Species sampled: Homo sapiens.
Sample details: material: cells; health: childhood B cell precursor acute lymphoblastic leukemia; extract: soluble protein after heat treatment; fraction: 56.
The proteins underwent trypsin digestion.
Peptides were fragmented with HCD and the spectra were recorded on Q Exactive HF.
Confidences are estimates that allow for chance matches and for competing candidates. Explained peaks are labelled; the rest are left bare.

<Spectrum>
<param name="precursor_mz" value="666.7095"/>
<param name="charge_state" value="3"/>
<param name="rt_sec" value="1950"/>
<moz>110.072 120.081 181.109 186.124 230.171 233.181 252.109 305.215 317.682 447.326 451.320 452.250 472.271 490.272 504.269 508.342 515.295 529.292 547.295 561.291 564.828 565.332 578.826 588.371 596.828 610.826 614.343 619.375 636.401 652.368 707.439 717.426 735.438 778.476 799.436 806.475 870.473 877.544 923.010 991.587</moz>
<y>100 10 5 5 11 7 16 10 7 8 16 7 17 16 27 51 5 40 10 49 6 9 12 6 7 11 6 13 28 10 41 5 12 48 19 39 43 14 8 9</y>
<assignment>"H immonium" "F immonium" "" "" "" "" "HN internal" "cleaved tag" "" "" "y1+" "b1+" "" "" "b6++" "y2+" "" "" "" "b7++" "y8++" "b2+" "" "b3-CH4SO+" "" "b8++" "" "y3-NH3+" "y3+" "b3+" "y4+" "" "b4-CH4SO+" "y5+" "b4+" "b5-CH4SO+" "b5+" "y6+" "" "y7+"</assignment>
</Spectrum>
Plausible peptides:
1. (tmtpro)-M(ox)ISFAHNVAAQGK(tmtpro): 99%
Modified residues: a TMTpro tag on the N-terminus, oxidation on M1 and a TMTpro tag on K13
Monoisotopic mass: 1997.1014 Da
Mass error: +2.7 ppm
Matched intensity: 78%
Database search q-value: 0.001
Taxon: Homo sapiens
Observed mass: 1997.107 Da
Stretches of unproven order: none